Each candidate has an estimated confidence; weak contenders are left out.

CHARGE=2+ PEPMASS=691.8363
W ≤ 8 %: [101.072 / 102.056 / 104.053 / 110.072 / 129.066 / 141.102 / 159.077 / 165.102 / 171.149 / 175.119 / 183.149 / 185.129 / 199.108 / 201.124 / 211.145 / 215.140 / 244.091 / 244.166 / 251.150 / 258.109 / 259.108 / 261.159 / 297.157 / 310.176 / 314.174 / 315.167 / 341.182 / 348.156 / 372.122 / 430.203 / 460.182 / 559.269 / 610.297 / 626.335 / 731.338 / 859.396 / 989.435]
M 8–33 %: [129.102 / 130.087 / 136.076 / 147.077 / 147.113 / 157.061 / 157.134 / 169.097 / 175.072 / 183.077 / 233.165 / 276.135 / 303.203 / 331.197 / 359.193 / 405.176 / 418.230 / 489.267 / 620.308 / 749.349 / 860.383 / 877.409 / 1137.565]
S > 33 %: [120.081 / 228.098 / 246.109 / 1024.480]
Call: SSALFQEMADGVK, 99%
Monoisotopic mass: 1381.6548 Da
Intensity explained: 83%
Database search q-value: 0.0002
Source protein: SCP2 domain-containing protein (dhs-28, Q21481)
Protein positions: 321-333
Species: Caenorhabditis elegans
Measured neutral mass: 1381.658 Da
Residues the ladder does not order: G11-V12
Annotated peaks: 228.10 is b3-H2O | 246.11 is b3 | 1024.48 is y9 | 120.08 is F immonium | 157.06 is b2-H2O | 303.20 is y3 | 749.35 is y7 | 147.11 is y1 | 877.41 is y8 | 620.31 is y6 | 860.38 is y8-NH3 | 489.27 is y5 | 276.14 is int(FQ) | 157.13 is int(AL-CO) | 418.23 is y4 | 175.07 is b2 | 331.20 is a4 | 130.09 is y1-NH3 | 129.10 is y1-H2O | 359.19 is b4 | 1137.57 is y10 | 147.08 is a2 | 233.17 is int(LF-CO) | 405.18 is int(FQE) | 185.13 is int(AL) | 859.40 is y8-H2O | 731.34 is y7-H2O | 101.07 is Q immonium | 258.11 is int(QE) | 261.16 is int(LF) | 341.18 is b4-H2O | 102.06 is E immonium | 430.20 is y8-H2O 2+ | 244.09 is int(ADG) | 104.05 is M immonium | 159.08 is int(SA)

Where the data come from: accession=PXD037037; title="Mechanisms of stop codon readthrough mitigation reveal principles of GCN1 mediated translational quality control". The study's record names Caenorhabditis elegans and Homo sapiens. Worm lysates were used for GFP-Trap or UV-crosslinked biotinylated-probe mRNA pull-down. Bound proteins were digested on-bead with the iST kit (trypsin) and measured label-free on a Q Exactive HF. enzyme=trypsin. Fragmentation by HCD; spectra measured on Q Exactive HF.